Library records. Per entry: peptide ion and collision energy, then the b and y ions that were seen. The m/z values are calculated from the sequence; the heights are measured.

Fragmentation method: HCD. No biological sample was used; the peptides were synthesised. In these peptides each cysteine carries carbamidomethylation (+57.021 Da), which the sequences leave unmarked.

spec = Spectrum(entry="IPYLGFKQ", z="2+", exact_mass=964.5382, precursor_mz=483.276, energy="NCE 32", peaks=[
    (147.076, 3999, "y1+"),
    (211.144, 1700, "b2+"),
    (275.171, 3300, "y2+"),
    (374.207, 2600, "b3+"),
    (422.240, 1100, "y3+"),
    (426.734, 9999, "y7++"),
    (479.261, 4199, "y4+"),
    (487.292, 300, "b4+"),
    (544.313, 200, "b5+"),
    (592.345, 6298, "y5+"),
    (691.381, 300, "b6+"),
    (755.409, 5400, "y6+"),
    (819.476, 200, "b7+"),
    (852.461, 4099, "y7+")
])

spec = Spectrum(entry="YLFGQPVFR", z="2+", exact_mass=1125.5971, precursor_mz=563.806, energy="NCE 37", peaks=[
    (175.119, 1400, "y1+"),
    (259.658, 200, "y4++"),
    (277.155, 2099, "b2+"),
    (322.187, 600, "y2+"),
    (421.256, 200, "y3+"),
    (518.309, 5200, "y4+"),
    (646.367, 600, "y5+"),
    (703.389, 4899, "y6+"),
    (850.457, 9999, "y7+"),
    (963.541, 1000, "y8+")
])

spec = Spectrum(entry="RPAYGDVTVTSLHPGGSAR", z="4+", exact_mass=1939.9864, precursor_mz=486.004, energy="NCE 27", peaks=[
    (175.119, 400, "y1+"),
    (254.161, 300, "b2+"),
    (272.646, 900, "y6++"),
    (273.145, 300, "b5++"),
    (325.198, 400, "b3+"),
    (328.174, 200, "y10+++"),
    (330.659, 700, "b6++"),
    (341.175, 1200, "y7++"),
    (361.196, 300, "y11+++"),
    (380.193, 500, "b7++"),
    (390.210, 200, "y4+"),
    (394.879, 200, "y12+++"),
    (397.717, 400, "y8++"),
    (430.717, 1899, "b8++"),
    (441.233, 2199, "y9++"),
    (447.231, 500, "y5+"),
    (480.251, 500, "b9++"),
    (488.262, 500, "b4+"),
    (491.757, 9999, "y10++"),
    (530.775, 200, "b10++"),
    (541.291, 4899, "y11++"),
    (544.284, 5800, "y6+"),
    (545.283, 1800, "b5+"),
    (591.815, 3798, "y12++"),
    (641.349, 400, "y13++"),
    (660.310, 7099, "b6+"),
    (681.343, 1300, "y7+"),
    (759.378, 3200, "b7+"),
    (844.424, 400, "y17++"),
    (860.426, 1400, "b8+"),
    (881.459, 300, "y9+"),
    (982.506, 300, "y10+")
])

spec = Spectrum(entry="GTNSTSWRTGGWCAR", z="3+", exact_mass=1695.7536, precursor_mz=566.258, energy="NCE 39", peaks=[
    (159.076, 3200, "b2+"),
    (175.119, 7201, "y1+"),
    (246.156, 1100, "y2+"),
    (406.187, 1700, "y3+"),
    (482.233, 1800, "y8++"),
    (496.233, 500, "b9++"),
    (575.272, 4299, "y9++"),
    (592.266, 900, "y4+"),
    (618.788, 9999, "y10++"),
    (649.287, 1500, "y5+"),
    (669.312, 4899, "y11++"),
    (706.309, 3601, "y6+"),
    (712.828, 7499, "y12++"),
    (761.828, 1800, "b14++"),
    (769.849, 7099, "y13++"),
    (807.357, 4899, "y7+")
])

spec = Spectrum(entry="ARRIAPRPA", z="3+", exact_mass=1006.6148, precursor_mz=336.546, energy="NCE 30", peaks=[
    (187.108, 4467, "y2+"),
    (192.627, 3831, "b3++"),
    (220.634, 1276, "y4++"),
    (228.146, 426, "b2+"),
    (284.688, 2340, "b5++"),
    (333.214, 426, "b6++"),
    (343.209, 638, "y3+"),
    (384.247, 426, "b3+"),
    (390.746, 1915, "y7++"),
    (411.264, 426, "b7++"),
    (440.262, 9999, "y4+"),
    (511.299, 2340, "y5+"),
    (624.383, 1276, "y6+"),
    (665.421, 426, "b6+")
])

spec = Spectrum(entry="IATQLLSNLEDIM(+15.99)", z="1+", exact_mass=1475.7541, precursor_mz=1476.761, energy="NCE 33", peaks=[
    (166.053, 2600, "y1+"),
    (185.128, 1200, "b2+"),
    (279.137, 2400, "y2+"),
    (286.176, 700, "b3+"),
    (394.164, 600, "y3+"),
    (414.235, 9999, "b4+"),
    (523.207, 600, "y4+"),
    (527.319, 8197, "b5+"),
    (636.291, 500, "y5+"),
    (640.403, 1899, "b6+"),
    (727.435, 600, "b7+"),
    (841.478, 1300, "b8+"),
    (954.562, 2199, "b9+")
])

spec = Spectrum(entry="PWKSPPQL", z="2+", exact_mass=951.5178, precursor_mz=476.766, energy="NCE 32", peaks=[
    (132.102, 1899, "y1+"),
    (260.160, 700, "y2+"),
    (284.139, 3401, "b2+"),
    (298.663, 2400, "b5++"),
    (347.190, 1300, "b6++"),
    (357.213, 2600, "y3+"),
    (411.219, 2099, "b7++"),
    (412.234, 1200, "b3+"),
    (454.266, 9999, "y4+"),
    (499.266, 1999, "b4+"),
    (541.298, 2300, "y5+"),
    (596.319, 1200, "b5+"),
    (669.393, 2600, "y6+"),
    (693.372, 300, "b6+"),
    (821.430, 600, "b7+"),
    (855.472, 2500, "y7+")
])

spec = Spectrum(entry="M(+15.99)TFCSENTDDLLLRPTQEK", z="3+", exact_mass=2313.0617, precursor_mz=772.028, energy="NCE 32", peaks=[
    (147.113, 1700, "y1+"),
    (249.090, 8100, "b2+"),
    (276.155, 700, "y2+"),
    (379.711, 300, "y6++"),
    (396.159, 3100, "b3+"),
    (436.253, 400, "y7++"),
    (492.795, 400, "y8++"),
    (505.262, 300, "y4+"),
    (549.338, 2199, "y9++"),
    (602.314, 3999, "y5+"),
    (606.851, 1600, "y10++"),
    (664.364, 1300, "y11++"),
    (714.888, 1800, "y12++"),
    (758.416, 3300, "y6+"),
    (771.910, 6601, "y13++"),
    (836.431, 3100, "y14++"),
    (871.500, 4099, "y7+"),
    (879.947, 9999, "y15++"),
    (959.962, 8500, "y16++"),
    (984.584, 2400, "y8+"),
    (1033.497, 5200, "y17++"),
    (1084.020, 1000, "y18++"),
    (1097.668, 1899, "y9+"),
    (1212.695, 1700, "y10+"),
    (1327.722, 1600, "y11+"),
    (1428.769, 1000, "y12+"),
    (1542.812, 1100, "y13+"),
    (1758.887, 400, "y15+")
])

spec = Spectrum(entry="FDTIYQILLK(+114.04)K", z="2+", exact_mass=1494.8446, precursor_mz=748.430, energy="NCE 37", peaks=[
    (147.113, 800, "y1+"),
    (263.103, 9398, "b2+"),
    (364.150, 7797, "b3+"),
    (389.251, 9999, "y2+"),
    (477.234, 600, "b4+"),
    (502.335, 5600, "y3+"),
    (615.419, 5200, "y4+"),
    (640.298, 200, "b5+"),
    (728.503, 3601, "y5+"),
    (768.356, 200, "b6+"),
    (856.561, 1999, "y6+"),
    (881.440, 100, "b7+"),
    (1019.625, 5000, "y7+"),
    (1132.709, 600, "y8+"),
    (1233.757, 400, "y9+"),
    (1348.783, 100, "y10+")
])

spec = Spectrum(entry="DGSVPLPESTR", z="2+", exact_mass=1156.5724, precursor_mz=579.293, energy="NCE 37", peaks=[
    (173.056, 700, "b2+"),
    (175.119, 400, "y1+"),
    (260.088, 2400, "b3+"),
    (295.151, 800, "y5++"),
    (363.199, 700, "y3+"),
    (492.241, 200, "y4+"),
    (589.294, 3899, "y5+"),
    (702.378, 500, "y6+"),
    (799.431, 9999, "y7+"),
    (898.499, 200, "y8+")
])

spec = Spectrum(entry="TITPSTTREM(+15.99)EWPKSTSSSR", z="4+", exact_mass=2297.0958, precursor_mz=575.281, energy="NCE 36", peaks=[
    (175.119, 1500, "y1+"),
    (215.139, 5800, "b2+"),
    (316.187, 800, "b3+"),
    (349.183, 400, "y3+"),
    (376.698, 800, "y7++"),
    (425.225, 3601, "y8++"),
    (436.215, 1200, "y4+"),
    (518.265, 1100, "y9++"),
    (537.263, 2800, "y5+"),
    (600.284, 400, "y15+++"),
    (624.295, 9999, "y6+"),
    (629.295, 800, "y16+++"),
    (656.304, 700, "y11++"),
    (661.646, 4099, "y17+++"),
    (695.329, 2500, "y18+++"),
    (752.390, 3601, "y7+"),
    (849.442, 7402, "y8+"),
    (899.923, 700, "y15++"),
    (943.439, 1700, "y16++"),
    (991.965, 300, "y17++"),
    (1042.489, 300, "y18++")
])

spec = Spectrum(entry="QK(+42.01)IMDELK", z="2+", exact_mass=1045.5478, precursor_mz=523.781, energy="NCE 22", peaks=[
    (147.113, 4899, "y1+"),
    (260.197, 5000, "y2+"),
    (299.171, 2900, "b2+"),
    (389.239, 2700, "y3+"),
    (459.752, 600, "y7++"),
    (504.266, 5497, "y4+"),
    (635.307, 9999, "y5+"),
    (748.391, 9398, "y6+"),
    (918.496, 600, "y7+")
])

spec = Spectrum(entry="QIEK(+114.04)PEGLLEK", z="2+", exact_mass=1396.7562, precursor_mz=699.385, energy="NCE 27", peaks=[
    (147.113, 1700, "y1+"),
    (242.150, 1200, "b2+"),
    (276.155, 1500, "y2+"),
    (371.193, 800, "b3+"),
    (389.239, 900, "y3+"),
    (514.293, 1400, "y8++"),
    (559.345, 800, "y5+"),
    (578.814, 1500, "y9++"),
    (785.440, 9999, "y7+"),
    (1009.531, 700, "b8+"),
    (1027.578, 1100, "y8+"),
    (1156.621, 3601, "y9+")
])

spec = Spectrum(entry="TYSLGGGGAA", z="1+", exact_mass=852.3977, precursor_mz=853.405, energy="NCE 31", peaks=[
    (161.092, 1230, "y2+"),
    (218.114, 1230, "y3+"),
    (265.118, 8612, "b2+"),
    (275.135, 1384, "y4+"),
    (332.156, 2307, "y5+"),
    (352.150, 9999, "b3+"),
    (389.178, 9228, "y6+"),
    (502.262, 5078, "y7+"),
    (522.256, 1384, "b5+"),
    (589.294, 4152, "y8+"),
    (636.299, 769, "b7+"),
    (693.320, 923, "b8+"),
    (764.357, 923, "b9+")
])